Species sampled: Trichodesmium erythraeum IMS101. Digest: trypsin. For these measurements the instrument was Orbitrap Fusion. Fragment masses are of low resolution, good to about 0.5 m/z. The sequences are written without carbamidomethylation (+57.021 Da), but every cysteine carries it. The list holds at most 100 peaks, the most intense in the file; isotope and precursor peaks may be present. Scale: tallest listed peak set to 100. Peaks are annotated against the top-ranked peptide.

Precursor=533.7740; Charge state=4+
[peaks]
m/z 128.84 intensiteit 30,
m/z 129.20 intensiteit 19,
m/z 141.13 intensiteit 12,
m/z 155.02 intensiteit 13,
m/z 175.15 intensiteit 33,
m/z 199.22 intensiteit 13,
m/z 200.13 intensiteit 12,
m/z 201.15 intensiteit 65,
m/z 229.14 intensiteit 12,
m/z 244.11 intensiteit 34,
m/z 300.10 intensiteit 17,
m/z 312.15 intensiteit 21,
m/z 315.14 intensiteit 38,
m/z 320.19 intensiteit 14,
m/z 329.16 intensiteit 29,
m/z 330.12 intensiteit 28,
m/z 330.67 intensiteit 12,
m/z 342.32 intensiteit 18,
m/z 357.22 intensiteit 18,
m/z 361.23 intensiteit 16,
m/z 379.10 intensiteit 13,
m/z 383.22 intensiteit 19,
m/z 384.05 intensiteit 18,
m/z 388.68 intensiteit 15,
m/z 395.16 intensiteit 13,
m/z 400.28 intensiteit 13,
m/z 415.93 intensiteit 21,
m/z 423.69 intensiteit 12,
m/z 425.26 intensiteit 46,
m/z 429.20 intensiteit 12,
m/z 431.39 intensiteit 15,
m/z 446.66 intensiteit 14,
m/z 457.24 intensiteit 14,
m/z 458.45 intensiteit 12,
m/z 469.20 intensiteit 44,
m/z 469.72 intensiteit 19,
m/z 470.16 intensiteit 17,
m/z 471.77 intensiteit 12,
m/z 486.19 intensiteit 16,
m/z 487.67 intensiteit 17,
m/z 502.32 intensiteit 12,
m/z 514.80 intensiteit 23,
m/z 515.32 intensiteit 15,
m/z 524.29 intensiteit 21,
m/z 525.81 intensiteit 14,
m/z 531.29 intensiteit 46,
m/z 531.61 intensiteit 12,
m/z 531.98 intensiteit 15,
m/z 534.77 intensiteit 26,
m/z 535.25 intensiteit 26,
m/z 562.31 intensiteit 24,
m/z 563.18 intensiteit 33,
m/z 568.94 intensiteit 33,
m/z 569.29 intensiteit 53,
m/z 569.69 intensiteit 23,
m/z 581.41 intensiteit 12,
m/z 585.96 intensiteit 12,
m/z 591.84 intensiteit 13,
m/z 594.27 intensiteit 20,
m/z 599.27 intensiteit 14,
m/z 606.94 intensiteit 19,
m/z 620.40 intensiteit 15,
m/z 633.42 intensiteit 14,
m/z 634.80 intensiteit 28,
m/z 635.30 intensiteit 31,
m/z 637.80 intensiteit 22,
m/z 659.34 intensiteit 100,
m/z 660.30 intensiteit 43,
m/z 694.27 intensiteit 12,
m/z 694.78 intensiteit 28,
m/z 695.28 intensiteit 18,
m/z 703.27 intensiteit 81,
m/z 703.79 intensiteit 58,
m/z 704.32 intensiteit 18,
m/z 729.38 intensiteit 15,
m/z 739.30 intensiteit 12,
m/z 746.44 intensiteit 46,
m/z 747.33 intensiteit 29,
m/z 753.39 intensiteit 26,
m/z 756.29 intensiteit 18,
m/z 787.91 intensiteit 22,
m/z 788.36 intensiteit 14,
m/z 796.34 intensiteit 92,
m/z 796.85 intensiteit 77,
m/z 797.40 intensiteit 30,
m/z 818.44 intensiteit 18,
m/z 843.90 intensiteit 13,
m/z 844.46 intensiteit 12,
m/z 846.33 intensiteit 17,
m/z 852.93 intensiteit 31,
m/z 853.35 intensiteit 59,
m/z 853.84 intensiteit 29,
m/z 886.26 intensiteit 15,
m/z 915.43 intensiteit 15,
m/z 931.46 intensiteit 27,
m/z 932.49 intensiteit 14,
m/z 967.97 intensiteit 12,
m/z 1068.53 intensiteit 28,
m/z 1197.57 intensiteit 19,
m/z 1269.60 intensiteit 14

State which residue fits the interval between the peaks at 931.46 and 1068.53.
The gap comes to 137.07. The residue that fits is histidine (H), residue mass 137.06.

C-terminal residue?
That is arginine (R).

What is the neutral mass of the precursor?
Multiplying (m/z − 1.00728) by 4 gives a neutral mass of 2131.067 Da.

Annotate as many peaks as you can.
{"659.34": "y5", "796.34": "y14(2+)", "703.27": "y12(2+)", "853.35": "y15(2+)", "569.29": "y15(3+)", "425.26": "y3", "531.29": "y14(3+)", "746.44": "y6", "469.20": "y12(3+)", "660.30": "y5 isotope", "315.14": "b4", "175.15": "y1", "635.30": "y11(2+)", "1068.53": "y9", "931.46": "y8", "562.31": "y4", "312.15": "y2", "1197.57": "y10", "729.38": "y6-NH3", "599.27": "y10(2+)", "932.49": "y8 isotope"}

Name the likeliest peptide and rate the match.
AGADIISVHAEHNASPHLHR (very high, 99%)